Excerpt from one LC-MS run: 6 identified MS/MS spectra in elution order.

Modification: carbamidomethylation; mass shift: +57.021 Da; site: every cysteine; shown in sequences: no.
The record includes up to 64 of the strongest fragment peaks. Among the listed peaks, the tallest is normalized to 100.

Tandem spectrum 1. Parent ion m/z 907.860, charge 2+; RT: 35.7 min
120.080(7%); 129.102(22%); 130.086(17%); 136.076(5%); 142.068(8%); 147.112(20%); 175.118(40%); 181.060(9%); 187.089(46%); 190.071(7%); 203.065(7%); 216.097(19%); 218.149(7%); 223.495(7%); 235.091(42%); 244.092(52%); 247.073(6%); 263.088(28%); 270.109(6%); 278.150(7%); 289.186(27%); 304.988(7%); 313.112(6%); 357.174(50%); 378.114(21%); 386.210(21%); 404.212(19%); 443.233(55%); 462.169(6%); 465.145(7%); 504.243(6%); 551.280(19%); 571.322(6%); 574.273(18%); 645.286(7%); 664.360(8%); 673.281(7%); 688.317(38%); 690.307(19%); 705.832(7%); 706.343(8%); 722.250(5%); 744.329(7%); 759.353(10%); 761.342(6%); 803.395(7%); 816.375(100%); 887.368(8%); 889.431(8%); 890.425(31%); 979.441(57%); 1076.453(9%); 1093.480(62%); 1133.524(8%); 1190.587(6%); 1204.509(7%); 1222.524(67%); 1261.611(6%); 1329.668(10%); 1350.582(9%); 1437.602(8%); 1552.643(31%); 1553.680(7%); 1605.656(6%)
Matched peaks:
175.118 → y1 +R
386.210 → y3 +PN
443.233 → y4 +G
574.273 → y5 +M
688.317 → y6 +N
759.353 → y7 +A
816.375 → y8 +G
979.441 → y9 +Y
1093.480 → y10 +N
1222.524 → y11 +E
1350.582 → y12 +Q
1437.602 → y13 +S
1552.643 → y14 +D
263.088 → b2 +MM
378.114 → b3 +D
465.145 → b4 +S
722.250 → b6 +QE
1076.453 → y10-NH3
1204.509 → y11-H2O
235.091 → a2
203.065 → int. DS
216.097 → int. SQ
244.092 → int. EN
247.073 → int. MD
136.076 → immonium Y
Sequences that fit:
1. MMDSQENYGANMGPNR: 0.99
Modified residues: none
Protein: Nuclear receptor coactivator 3 (Ncoa3, O09000)
Protein positions: 881-896
Neutral mass: 1813.705 Da

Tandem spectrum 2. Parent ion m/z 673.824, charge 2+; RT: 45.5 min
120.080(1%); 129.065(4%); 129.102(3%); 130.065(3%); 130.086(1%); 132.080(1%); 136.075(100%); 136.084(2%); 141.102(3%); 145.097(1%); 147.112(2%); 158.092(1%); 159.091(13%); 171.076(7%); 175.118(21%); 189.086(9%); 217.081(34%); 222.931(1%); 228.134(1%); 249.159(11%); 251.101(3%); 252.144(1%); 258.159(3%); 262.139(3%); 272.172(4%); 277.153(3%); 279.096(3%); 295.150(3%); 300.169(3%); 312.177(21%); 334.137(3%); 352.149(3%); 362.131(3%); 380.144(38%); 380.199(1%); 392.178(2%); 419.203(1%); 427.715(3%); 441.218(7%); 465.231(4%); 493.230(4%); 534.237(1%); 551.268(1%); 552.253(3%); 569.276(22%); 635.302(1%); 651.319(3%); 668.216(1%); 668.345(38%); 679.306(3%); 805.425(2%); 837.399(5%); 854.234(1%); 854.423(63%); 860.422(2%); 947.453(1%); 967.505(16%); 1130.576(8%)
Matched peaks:
175.118 → y1 +R
312.177 → y2 +H
441.218 → y3 +E
569.276 → y4 +Q
668.345 → y5 +V
854.423 → y6 +W
427.715 → y6^2
967.505 → y7 +L
1130.576 → y8 +Y
217.081 → b2 +TD
380.144 → b3 +Y
493.230 → b4 +L
679.306 → b5 +W
158.092 → y1-NH3
295.150 → y2-NH3
551.268 → y4-H2O
552.253 → y4-NH3
651.319 → y5-NH3
837.399 → y6-NH3
419.203 → y6-NH3^2
362.131 → b3-H2O
189.086 → a2
352.149 → a3
465.231 → a4
228.134 → int. VQ
249.159 → int. YL-CO
251.101 → int. DY-CO
277.153 → int. YL
279.096 → int. DY
300.169 → int. LW
392.178 → int. DYL
136.075 → immonium Y
159.091 → immonium W
Sequences that fit:
1. TDYLWVQEHR: 0.99
Modified residues: none
Neutral mass: 1345.633 Da

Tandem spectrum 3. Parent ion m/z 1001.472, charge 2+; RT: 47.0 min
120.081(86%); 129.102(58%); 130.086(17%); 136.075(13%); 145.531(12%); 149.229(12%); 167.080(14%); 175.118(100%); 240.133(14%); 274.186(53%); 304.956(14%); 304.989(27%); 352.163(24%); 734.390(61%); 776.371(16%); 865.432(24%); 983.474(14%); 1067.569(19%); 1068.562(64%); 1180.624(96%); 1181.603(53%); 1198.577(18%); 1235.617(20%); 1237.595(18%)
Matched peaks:
175.118 → y1 +R
274.186 → y2 +V
734.390 → y6
865.432 → y7 +M
1237.595 → y10 +KED
352.163 → b3 +FGF
120.081 → immonium F
Sequences that fit:
1. FGFVDAQKEDMPPEHVR: 0.90
Modified residues: none
Protein: Pre-mRNA-processing-splicing factor 8 (Prpf8, Q99PV0)
Protein positions: 51-67
Neutral mass: 2000.929 Da

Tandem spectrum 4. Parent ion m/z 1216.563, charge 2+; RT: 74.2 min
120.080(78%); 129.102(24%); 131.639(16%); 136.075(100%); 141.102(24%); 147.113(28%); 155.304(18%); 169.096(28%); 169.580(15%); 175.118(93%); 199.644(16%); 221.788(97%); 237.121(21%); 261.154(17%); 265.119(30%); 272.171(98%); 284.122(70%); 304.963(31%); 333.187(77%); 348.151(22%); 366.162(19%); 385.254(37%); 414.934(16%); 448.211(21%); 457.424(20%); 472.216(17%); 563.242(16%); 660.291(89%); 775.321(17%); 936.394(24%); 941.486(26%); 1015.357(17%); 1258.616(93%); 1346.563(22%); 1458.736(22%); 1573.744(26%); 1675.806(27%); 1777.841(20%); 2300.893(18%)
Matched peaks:
175.118 → y1 +R
272.171 → y2 +P
385.254 → y3 +I
941.486 → y8
1258.616 → y11 +TSE
1458.736 → y13 +TV
1573.744 → y14 +D
1777.841 → y16 +GF
265.119 → b2 +TY
366.162 → b3 +T
348.151 → b3-H2O
237.121 → a2
120.080 → immonium F
136.075 → immonium Y
Sequences that fit:
1. TYTMGTGFDTVTSEEEQGIIPR: 0.90
Modified residues: none
Protein: Kinesin-like protein KIF21B (Kif21b, Q9QXL1)
Protein positions: 94-115
Neutral mass: 2431.111 Da

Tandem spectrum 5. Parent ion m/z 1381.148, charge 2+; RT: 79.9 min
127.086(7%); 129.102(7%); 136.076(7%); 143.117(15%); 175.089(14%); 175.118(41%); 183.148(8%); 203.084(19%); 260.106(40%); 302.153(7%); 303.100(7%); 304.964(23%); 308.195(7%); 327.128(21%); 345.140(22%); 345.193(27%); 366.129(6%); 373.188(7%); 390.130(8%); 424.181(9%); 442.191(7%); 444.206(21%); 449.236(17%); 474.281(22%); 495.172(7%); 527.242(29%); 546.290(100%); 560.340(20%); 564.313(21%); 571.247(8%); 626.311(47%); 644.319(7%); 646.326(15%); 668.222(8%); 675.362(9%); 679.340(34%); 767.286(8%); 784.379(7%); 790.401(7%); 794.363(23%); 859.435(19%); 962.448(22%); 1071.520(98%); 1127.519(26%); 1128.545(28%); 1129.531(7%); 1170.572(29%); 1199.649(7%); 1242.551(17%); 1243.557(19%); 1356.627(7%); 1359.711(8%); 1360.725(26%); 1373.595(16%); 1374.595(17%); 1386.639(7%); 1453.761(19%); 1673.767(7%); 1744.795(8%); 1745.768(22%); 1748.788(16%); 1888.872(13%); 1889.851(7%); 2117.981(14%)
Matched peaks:
175.118 → y1 +R
474.281 → y3 +WL
646.326 → y5 +GD
859.435 → y7 +NV
1071.520 → y9 +PD
1170.572 → y10 +V
1386.639 → y12 +SE
1673.767 → y15 +SEA
1744.795 → y16 +A
1888.872 → y18 +GS
2117.981 → y21 +SAA
345.140 → b4
444.206 → b5 +V
644.319 → b7 +TV
327.128 → b4-H2O
527.242 → b6-H2O
626.311 → b7-H2O
784.379 → b9-H2O
Sequences that fit:
1. [Acetyl]-ASSGVTVSAAGSASEASEVPDNVGDWLR: 0.90
Modified residues: acetylation on the N-terminus
Protein: Mitochondrial import receptor subunit TOM6 homolog (Tomm6, Q9CQN3)
Protein positions: 2-29
Neutral mass: 2760.281 Da

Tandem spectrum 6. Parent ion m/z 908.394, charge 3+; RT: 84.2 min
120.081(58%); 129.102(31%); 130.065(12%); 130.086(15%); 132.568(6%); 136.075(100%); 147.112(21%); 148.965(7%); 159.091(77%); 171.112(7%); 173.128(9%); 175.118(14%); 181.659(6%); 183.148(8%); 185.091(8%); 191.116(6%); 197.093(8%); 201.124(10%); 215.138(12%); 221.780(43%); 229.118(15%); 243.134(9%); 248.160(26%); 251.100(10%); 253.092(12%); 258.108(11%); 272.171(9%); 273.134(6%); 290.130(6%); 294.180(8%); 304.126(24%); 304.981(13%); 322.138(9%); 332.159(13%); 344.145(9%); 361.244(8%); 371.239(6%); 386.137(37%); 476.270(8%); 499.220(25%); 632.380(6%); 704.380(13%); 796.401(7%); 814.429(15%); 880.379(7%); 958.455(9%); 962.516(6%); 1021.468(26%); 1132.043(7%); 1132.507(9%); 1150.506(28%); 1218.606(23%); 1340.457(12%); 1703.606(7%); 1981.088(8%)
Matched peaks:
147.112 → y1 +K
248.160 → y2 +T
361.244 → y3 +L
476.270 → y4 +D
704.380 → y6 +VE
1021.468 → y9 +DSD
1150.506 → y10 +E
322.138 → b3 +GTY
129.102 → y1-H2O
130.086 → y1-NH3
304.126 → b3-H2O
171.112 → int. LG
201.124 → int. VE-CO
215.138 → int. LT
229.118 → int. VE
251.100 → int. YS
344.145 → int. DVE
136.075 → immonium Y
159.091 → immonium W
Sequences that fit:
1. GTYLGDWYSVNWMEDSDVEDLTK: 0.90
Modified residues: none
Protein: Legumain (Lgmn, O89017)
Protein positions: 228-250
Neutral mass: 2722.160 Da

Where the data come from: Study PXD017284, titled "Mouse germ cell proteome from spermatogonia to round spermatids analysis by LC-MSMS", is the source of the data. Taxonomy: Mus musculus. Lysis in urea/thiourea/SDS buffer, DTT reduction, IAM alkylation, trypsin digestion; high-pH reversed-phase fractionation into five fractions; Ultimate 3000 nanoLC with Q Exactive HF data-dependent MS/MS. Sample details: material: male germ cells; fraction: fraction 1. Proteins were subjected to digestion with trypsin. The fragmentation method was HCD, and the measurements were made on Q Exactive HF.